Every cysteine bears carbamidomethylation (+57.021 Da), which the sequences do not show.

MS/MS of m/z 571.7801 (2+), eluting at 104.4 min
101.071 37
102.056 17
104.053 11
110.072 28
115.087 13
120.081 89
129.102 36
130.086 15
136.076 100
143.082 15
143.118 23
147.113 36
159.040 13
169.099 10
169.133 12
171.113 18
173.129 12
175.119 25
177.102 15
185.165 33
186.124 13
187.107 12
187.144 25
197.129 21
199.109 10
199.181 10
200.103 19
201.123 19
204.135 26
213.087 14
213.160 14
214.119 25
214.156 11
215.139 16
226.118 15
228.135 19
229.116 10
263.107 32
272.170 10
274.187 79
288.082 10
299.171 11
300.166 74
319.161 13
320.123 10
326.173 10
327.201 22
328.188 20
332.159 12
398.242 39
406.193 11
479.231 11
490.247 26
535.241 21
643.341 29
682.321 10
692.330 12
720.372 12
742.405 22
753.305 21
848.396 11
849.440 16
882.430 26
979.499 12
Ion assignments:
F immonium 120.081
y1-H2O 129.102
y1-NH3 130.086
Y immonium 136.076
y1 147.113
y8²⁺ 490.247
y4 535.241
y5 682.321
y7 882.430
y8 979.499
Call: YPSLFSWDK
Certainty: almost certain
PTMs: none
Explained intensity: 26%
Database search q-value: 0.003
Measured neutral mass: 1141.546 Da

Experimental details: Enzyme: trypsin. Spectra were acquired by HCD fragmentation.